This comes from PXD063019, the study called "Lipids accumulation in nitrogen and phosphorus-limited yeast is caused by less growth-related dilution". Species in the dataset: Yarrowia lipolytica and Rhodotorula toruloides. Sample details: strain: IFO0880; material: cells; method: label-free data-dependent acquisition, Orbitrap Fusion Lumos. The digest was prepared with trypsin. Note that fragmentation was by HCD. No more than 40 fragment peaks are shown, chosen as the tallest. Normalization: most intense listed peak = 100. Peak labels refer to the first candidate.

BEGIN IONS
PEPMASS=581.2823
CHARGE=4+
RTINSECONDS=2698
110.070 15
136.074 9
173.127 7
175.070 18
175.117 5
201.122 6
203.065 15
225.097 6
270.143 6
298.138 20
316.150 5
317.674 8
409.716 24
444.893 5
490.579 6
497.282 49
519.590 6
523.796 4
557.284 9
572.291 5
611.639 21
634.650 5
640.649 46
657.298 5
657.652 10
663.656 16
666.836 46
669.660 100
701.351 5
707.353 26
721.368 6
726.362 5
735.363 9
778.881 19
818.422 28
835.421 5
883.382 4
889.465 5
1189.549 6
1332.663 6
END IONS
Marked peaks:
175.12  y_1
497.28  y_4
317.67  y_5^2
721.37  y_6
818.42  y_7
409.72  y_7^2
889.47  y_8
1332.66  y_13
666.84  y_13^2
444.89  y_13^3
735.36  y_14^2
490.58  y_14^3
778.88  y_15^2
519.59  y_15^3
835.42  y_16^2
557.28  y_16^3
611.64  y_17^3
640.65  y_18^3
669.66  y_19^3
707.35  y_20^3
203.07  b_2
316.15  b_3
726.36  y_14-H2O^2
298.14  b_3-H2O
175.07  a_2
173.13  internal SL-CO
201.12  internal SL
225.10  internal SH
270.14  internal TAP
110.07  immonium H
136.07  immonium Y
Suggested sequence: DSLSSYLSHPASSTAPSHPPQR
Estimated probability: 99%
PTMs: none
Calculated mass: 2321.1036 Da
Cleavages seen: 14 of 21
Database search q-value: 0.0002
Protein match: Uncharacterized protein (FGENESH: predicted gene_1.277, A0A0K3CB89)
Protein's organism: Rhodotorula toruloides
Measured neutral mass: 2321.100 Da